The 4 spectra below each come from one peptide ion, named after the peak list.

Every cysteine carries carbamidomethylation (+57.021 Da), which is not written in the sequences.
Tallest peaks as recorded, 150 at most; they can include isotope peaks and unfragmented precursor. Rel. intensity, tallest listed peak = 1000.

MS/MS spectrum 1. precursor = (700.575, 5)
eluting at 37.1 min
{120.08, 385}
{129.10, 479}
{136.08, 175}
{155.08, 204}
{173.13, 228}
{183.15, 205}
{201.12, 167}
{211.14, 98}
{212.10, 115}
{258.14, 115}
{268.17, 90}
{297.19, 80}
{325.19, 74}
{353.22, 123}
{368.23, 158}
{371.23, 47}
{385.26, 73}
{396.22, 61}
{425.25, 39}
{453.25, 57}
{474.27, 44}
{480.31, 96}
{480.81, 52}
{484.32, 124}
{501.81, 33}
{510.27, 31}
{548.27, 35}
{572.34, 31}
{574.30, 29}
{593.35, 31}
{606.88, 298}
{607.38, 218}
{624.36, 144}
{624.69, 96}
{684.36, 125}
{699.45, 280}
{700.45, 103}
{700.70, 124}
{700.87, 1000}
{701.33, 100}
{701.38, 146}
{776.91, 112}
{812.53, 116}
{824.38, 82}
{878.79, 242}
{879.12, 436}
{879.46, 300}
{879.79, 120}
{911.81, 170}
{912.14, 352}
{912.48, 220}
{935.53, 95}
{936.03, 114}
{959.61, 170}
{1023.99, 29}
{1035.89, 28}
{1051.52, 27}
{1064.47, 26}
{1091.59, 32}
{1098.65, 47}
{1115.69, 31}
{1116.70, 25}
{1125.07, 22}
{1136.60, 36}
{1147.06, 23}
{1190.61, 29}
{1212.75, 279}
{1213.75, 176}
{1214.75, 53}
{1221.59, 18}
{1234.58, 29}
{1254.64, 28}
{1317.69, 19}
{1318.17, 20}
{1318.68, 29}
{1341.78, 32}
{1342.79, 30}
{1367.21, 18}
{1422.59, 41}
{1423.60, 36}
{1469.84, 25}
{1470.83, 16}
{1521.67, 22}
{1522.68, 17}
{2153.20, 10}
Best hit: AGGPLGLSIVGGSDHSSHPFGVQEPGVFISKVLPR [fairly high]
Modified residues: none
Bonds covered: 13 of 34
Measured neutral mass: 3497.839 Da
Fragment annotation: y3 (385.26), y4 (484.32), y7 (812.53), y8 (959.61), y8^2 (480.31), y10 (1115.69), y11 (1212.75), y11^2 (606.88), y12 (1341.78), y13 (1469.84), y17^2 (935.53), y25^3 (878.79), y26^2 (1367.21), y26^3 (911.81), b5 (396.22), b6 (453.25), y3-NH3 (368.23), a6 (425.25), internal GGP (212.10), internal GLS (258.14), internal GPL (268.17), internal GGPL (325.19), internal LGLS (371.23), F immonium (120.08), y8^2 M+1 (480.81), y11^2 M+1 (607.38), y25^3 M+1 (879.12), y25^3 M+2 (879.46), y25^3 M+3 (879.79), y26^3 M+1 (912.14), y26^3 M+2 (912.48), y17^2 M+1 (936.03), y10 M+1 (1116.70), y11 M+1 (1213.75), y11 M+2 (1214.75), y12 M+1 (1342.79)

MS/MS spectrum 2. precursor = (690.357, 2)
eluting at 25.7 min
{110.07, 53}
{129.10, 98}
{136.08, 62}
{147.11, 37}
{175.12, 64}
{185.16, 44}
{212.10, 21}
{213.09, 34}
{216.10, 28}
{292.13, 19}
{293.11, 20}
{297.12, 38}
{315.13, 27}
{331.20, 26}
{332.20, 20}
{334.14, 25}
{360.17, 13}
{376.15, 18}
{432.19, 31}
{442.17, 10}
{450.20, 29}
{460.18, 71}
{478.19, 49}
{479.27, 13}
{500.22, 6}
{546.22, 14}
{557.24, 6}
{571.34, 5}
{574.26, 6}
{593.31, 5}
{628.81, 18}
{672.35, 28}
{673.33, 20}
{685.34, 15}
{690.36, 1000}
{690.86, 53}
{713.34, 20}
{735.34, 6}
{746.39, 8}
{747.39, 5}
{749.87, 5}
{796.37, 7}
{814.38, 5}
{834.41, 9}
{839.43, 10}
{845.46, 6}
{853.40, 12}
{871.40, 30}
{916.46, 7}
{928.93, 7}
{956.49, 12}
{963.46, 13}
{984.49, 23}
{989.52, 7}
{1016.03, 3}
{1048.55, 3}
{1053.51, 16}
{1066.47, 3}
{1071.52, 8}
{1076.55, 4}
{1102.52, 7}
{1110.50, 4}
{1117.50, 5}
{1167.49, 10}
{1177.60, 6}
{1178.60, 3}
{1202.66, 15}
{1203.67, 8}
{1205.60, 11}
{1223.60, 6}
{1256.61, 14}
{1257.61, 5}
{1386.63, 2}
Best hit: LFREVCLASER [fairly high]
Modified residues: only the fixed ones
Bonds covered: 6 of 10
Measured neutral mass: 1378.699 Da
Fragment annotation: y1 (175.12), y6 (735.34), y7 (834.41), y8 (963.46), b8 (989.52), b9 (1076.55), b10 (1205.60), y9-NH3 (1102.52), a9 (1048.55), a10 (1177.60), parent^2 (690.36), parent^2 M+1 (690.86), a10 M+1 (1178.60)

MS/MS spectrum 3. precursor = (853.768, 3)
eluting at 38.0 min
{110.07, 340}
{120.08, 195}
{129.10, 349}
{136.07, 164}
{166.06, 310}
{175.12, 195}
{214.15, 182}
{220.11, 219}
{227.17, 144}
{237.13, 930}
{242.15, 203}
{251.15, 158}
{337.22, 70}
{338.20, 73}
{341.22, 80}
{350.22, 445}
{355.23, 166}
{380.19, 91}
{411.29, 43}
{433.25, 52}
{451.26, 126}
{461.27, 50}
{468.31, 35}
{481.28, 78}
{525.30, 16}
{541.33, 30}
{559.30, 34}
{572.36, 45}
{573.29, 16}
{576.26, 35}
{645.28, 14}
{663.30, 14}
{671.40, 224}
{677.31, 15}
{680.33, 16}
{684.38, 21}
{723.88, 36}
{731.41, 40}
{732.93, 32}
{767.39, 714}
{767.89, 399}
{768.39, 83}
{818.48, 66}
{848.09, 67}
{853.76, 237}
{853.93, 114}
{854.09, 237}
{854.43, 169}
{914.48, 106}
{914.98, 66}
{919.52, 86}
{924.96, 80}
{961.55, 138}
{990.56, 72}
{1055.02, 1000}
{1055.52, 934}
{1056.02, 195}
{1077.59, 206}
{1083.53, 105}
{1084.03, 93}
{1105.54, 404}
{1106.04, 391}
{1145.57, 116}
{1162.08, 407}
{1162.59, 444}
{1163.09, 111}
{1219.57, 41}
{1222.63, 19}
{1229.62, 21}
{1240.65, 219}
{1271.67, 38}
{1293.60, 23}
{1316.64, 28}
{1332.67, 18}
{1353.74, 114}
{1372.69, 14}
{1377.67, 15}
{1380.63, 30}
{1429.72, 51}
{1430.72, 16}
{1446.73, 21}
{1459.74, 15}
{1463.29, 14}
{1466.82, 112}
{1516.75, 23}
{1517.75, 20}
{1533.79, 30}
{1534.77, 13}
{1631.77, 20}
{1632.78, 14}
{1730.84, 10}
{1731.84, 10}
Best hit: VHLTPYTVDSPICDFLELQRR [fairly high]
Modified residues: only the fixed ones
Bonds covered: 9 of 20
Measured neutral mass: 2558.282 Da
Fragment annotation: y1 (175.12), y4 (572.36), y7 (961.55), y7^2 (481.28), y11 (1446.73), y11^2 (723.88), y12 (1533.79), y12^2 (767.39), y15^2 (924.96), y17^2 (1055.02), y18^2 (1105.54), y19^2 (1162.08), b2 (237.13), b3 (350.22), b4 (451.26), y5-NH3 (684.38), y10-NH3 (1332.67), y11-NH3 (1429.72), y12-NH3 (1516.75), y13-NH3 (1631.77), y14-NH3 (1730.84), b4-H2O (433.25), parent-NH3^3 (848.09), parent^3 (853.76), internal LQ-CO (214.15), internal LQ (242.15), internal HL (251.15), internal PYTVD (576.26), internal PYTVDS (663.30), H immonium (110.07), F immonium (120.08), Y immonium (136.07), y12^2 M+1 (767.89), y12^2 M+2 (768.39), parent^3 M+1 (854.09), parent^3 M+2 (854.43), y17^2 M+1 (1055.52), y17^2 M+2 (1056.02), y18^2 M+1 (1106.04), y19^2 M+1 (1162.59), y19^2 M+2 (1163.09), y11-NH3 M+1 (1430.72), y12-NH3 M+1 (1517.75), y13-NH3 M+1 (1632.78), y14-NH3 M+1 (1731.84)

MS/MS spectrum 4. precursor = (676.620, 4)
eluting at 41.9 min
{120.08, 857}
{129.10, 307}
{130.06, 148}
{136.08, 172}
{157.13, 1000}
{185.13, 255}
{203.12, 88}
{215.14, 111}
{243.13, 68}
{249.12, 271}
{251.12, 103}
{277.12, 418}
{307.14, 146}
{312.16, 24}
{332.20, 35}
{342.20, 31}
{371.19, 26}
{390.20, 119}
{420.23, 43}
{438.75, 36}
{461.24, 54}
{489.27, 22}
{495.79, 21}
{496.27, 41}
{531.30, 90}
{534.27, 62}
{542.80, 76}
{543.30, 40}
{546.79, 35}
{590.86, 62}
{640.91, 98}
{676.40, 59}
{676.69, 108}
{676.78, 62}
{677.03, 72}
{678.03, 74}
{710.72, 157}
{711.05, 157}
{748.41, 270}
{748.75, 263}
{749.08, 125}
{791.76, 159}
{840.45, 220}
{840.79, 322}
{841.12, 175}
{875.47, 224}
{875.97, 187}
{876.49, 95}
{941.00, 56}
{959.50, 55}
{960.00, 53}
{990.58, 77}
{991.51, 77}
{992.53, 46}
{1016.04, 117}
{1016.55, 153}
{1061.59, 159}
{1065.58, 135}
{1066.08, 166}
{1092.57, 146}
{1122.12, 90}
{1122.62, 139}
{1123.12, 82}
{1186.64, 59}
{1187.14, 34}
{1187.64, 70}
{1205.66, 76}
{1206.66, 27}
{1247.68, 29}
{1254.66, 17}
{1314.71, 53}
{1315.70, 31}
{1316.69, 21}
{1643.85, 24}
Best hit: AIFEIVLNRGWAQLTDKTLNLCK [high]
Modified residues: only the fixed ones
Bonds covered: 12 of 22
Measured neutral mass: 2702.451 Da
Fragment annotation: y2 (307.14), y3 (420.23), y4 (534.27), y7 (876.49), y7^2 (438.75), y9 (1092.57), y9^2 (546.79), y10 (1205.66), y16^2 (959.50), y17^2 (1016.04), y18^2 (1065.58), y18^3 (710.72), y19^2 (1122.12), y20^2 (1186.64), y21^3 (840.45), b2 (185.13), b3 (332.20), b4 (461.24), y1-H2O (129.10), y10-H2O (1187.64), a2 (157.13), internal LT (215.14), internal EI (243.13), internal FE-CO (249.12), internal FE (277.12), internal EIV (342.20), internal IFE (390.20), internal FEIV (489.27), F immonium (120.08), y18^3 M+1 (711.05), y21^3 M+1 (840.79), y21^3 M+2 (841.12), y16^2 M+1 (960.00), y17^2 M+1 (1016.55), y18^2 M+1 (1066.08), y19^2 M+1 (1122.62), y19^2 M+2 (1123.12), y20^2 M+1 (1187.14), y10 M+1 (1206.66)

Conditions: Derived from Homo sapiens. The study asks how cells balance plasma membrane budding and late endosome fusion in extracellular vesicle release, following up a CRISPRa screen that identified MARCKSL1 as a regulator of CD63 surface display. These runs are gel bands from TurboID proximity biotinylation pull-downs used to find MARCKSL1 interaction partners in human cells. Digestion: trypsin. Fragmentation technique: HCD.